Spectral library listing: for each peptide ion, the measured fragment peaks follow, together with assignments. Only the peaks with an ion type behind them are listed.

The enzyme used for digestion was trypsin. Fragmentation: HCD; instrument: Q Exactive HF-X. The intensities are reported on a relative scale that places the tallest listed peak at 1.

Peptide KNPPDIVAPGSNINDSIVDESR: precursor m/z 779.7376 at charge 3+
155.084;0.07 internal-PG,175.122;0.11 y1,226.121;0.13 b2-NH3,242.116;0.09 internal-PGS,243.149;0.09 b2,
262.154;0.21 y2,310.144;0.10 internal-PPD,356.160;0.27 internal-PGSN,382.724;0.09 b7^2,391.199;0.22 y3,
418.245;0.07 b8^2,423.231;0.11 internal-PPDI,469.247;0.14 internal-PGSNI,506.226;0.32 y4,522.300;0.16 internal-PPDIV,
552.287;0.10 b5,583.289;0.06 internal-PGSNIN,587.308;0.06 b12-NH3^2,593.339;0.21 internal-PPDIVA,595.820;0.08 b12^2,
605.296;0.62 y5,652.365;0.12 b13^2,665.370;0.29 b6,718.382;0.25 y6,742.868;0.07 y14-H2O^2,
743.357;0.20 y14-NH3^2,747.408;0.09 b7-NH3,751.867;0.70 y14^2,764.440;0.40 b7,787.385;0.20 y15^2,
805.415;0.44 y7,817.466;0.08 b8-H2O,818.452;0.17 b8-NH3,835.477;0.92 b8,920.441;0.39 y8,
1017.461;0.12 y9-NH3,1034.487;1.00 y9,1076.585;0.10 b11,1147.577;0.14 y10,1190.626;0.26 b12,
1502.727;0.13 y14
Confidence in the match: 0.99

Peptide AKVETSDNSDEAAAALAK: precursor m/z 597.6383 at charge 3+
102.057;0.22 immonium E,129.104;1.00 y1-H2O,147.115;0.39 y1,200.142;0.37 b2,218.153;0.39 y2,
299.211;0.19 b3,331.239;0.26 y3,402.276;0.31 y4,428.256;0.22 b4,473.315;0.64 y5,
544.352;0.91 y6,579.759;0.19 b11-H2O^2,615.390;0.82 y7,731.363;0.21 b7,744.435;0.42 y8,
859.465;0.28 y9,1047.475;0.26 b10
Confidence in the match: 0.99

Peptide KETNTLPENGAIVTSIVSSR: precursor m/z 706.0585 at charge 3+
173.131;0.09 internal-VT-CO,175.121;0.09 y1,185.167;0.09 internal-IV-CO,201.126;0.09 internal-VT,213.163;0.07 internal-IV,
227.106;0.07 internal-PE,240.137;0.06 b2-H2O,258.149;0.07 b2,262.154;0.06 y2,341.150;0.10 internal-PEN,
349.188;0.16 y3,398.172;0.11 internal-PENG,448.258;0.35 y4,469.210;0.11 internal-PENGA,533.770;0.05 b10-H2O^2,
534.263;0.09 b10-NH3^2,542.774;0.38 b10^2,556.283;0.05 b5-H2O,561.346;0.21 y5,569.286;0.13 b11-H2O^2,
569.784;0.13 b11-NH3^2,574.287;0.05 b5,578.292;0.13 b11^2,582.295;0.07 internal-PENGAI,626.324;0.05 b12-NH3^2,
634.835;0.05 b12^2,648.376;0.46 y6,669.363;0.09 b6-H2O,687.376;0.45 b6,715.394;0.09 y14^2,
749.425;1.00 y7,830.483;0.05 y8-H2O,848.494;0.85 y8,913.471;0.07 b8,961.580;0.28 y9,
1032.624;0.04 y10,1084.546;0.08 b10,1089.637;0.04 y11,1138.554;0.10 b11-NH3,1155.578;0.44 b11,
1268.661;0.11 b12
Confidence in the match: 0.99

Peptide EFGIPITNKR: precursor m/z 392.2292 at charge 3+
102.057;0.03 a1,120.083;0.94 immonium F,143.120;0.31 internal-GI-CO,171.115;0.04 internal-GI,175.121;0.07 y1,
183.152;0.31 internal-IP-CO,205.100;0.01 internal-FG,211.147;0.09 internal-IP,249.126;0.10 a2,259.111;0.10 b2-H2O,
259.659;0.01 y4^2,306.152;0.01 a3,316.133;0.02 b3-H2O,316.201;0.04 y5^2,355.723;0.07 y6-H2O^2,
364.729;1.00 y6^2,417.261;0.04 y3,449.783;0.02 y8^2,501.284;0.02 y4-NH3,518.311;0.45 y4,
631.397;0.17 y5,728.450;0.19 y6
Confidence in the match: 0.99

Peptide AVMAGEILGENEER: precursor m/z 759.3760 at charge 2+
104.055;0.27 immonium M,143.120;0.33 a2,171.115;0.42 b2,175.093;0.08 internal-MA-CO,175.121;0.17 y1,
203.088;0.14 internal-MA,258.112;0.09 internal-AGE,302.157;0.38 b3,304.166;0.09 y2,371.197;0.08 internal-AGEI,
373.194;0.11 b4,389.152;0.15 internal-MAGE,541.256;0.08 b6-H2O,547.255;0.18 y4,559.264;0.19 b6,
573.286;0.06 y10^2,672.348;0.10 b7,676.297;0.09 y5,733.320;1.00 y6,846.405;0.84 y7,
959.490;0.43 y8,1088.535;0.15 y9,1145.558;0.65 y10,1216.596;0.42 y11,1347.641;0.17 y12
Confidence in the match: 0.99